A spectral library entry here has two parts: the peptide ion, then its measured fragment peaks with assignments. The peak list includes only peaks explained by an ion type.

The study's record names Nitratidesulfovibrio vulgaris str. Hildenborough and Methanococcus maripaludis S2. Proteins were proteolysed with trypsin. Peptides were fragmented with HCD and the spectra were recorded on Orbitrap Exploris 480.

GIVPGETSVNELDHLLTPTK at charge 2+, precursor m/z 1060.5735
(129.1024; 0.49) = y1-H2O;(143.1181; 0.35) = a2
(147.1127; 0.16) = y1;(171.1130; 0.58) = b2
(270.1815; 0.22) = b3;(284.1248; 0.32) = internal PGE
(345.2142; 1.00) = y3;(385.1720; 0.21) = internal PGET
(446.2632; 0.44) = y4;(559.3457; 0.14) = y5
(809.4927; 0.26) = y7;(924.5151; 0.13) = y8
(925.9876; 0.67) = y17++;(1280.6847; 0.29) = y11
(1281.6879; 0.41) = y11 isotope;(1466.7817; 0.13) = y13
(1467.7771; 0.21) = y13 isotope
Estimated confidence: secure, 99%